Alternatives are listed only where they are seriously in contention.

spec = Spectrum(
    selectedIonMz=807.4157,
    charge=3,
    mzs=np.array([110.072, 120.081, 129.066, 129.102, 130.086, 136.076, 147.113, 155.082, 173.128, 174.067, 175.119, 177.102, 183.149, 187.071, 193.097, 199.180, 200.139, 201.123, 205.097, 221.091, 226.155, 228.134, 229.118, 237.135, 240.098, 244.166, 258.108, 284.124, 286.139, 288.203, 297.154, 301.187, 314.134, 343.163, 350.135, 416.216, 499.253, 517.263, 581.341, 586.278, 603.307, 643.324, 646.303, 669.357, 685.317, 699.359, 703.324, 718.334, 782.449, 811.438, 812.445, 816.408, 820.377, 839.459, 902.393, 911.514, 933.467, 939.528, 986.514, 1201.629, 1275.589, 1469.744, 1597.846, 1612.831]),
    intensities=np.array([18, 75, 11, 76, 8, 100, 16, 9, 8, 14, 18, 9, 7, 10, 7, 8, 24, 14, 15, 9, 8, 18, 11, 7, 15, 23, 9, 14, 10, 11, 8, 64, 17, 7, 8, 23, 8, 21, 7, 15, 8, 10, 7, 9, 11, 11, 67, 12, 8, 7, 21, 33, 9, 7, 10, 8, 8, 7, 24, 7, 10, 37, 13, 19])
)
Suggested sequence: FGYGEVGLKPGESLGLIGETDGPK (99%)
PTMs: none | Molecular formula: C109H170N26O36 | Precursor mass error: -0.8 ppm | Intensity explained: 66% | Bond coverage: 12 of 23 | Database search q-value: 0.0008 | Measured neutral mass: 2419.225 Da | Residues the ladder does not order: F1-G2, Y3-L8, P10-L14, G15-L16
Explained peaks: y1 +K = 147.113, y2 +P = 244.166, y3 +G = 301.187, y4 +D = 416.216, y5 +T = 517.263, y6 +E = 646.303, y7 +G = 703.324, y8 +I = 816.408, y10 +GL = 986.514, y15 = 1469.744, y16 +K = 1597.846, b2 +FG = 205.097, y1-H2O = 129.102, y1-NH3 = 130.086, y2-H2O = 226.155, y5-H2O = 499.253, y7-H2O = 685.317, y7-H2O 2+ = 343.163, a2 = 177.102, int PG = 155.082, int SL-CO = 173.128, int GE = 187.071, int GY-CO = 193.097, int SL = 201.123, int GY = 221.091, int EV = 229.118, int PGE = 284.124, int GEV = 286.139, int YGE = 350.135, immonium F = 120.081, immonium Y = 136.076

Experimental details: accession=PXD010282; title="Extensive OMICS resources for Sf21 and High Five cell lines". Species in the dataset: Spodoptera frugiperda and Trichoplusia ni. Conditions of this sample: strain: Sf21; material: cells; extract: tryptic peptides, high pH reversed-phase prefractionated; method: MaxQuant Andromeda peak list, HCD FTMS. Proteins were proteolysed with trypsin. Where isotope peaks gave a fragment's charge, it was converted to its singly charged m/z.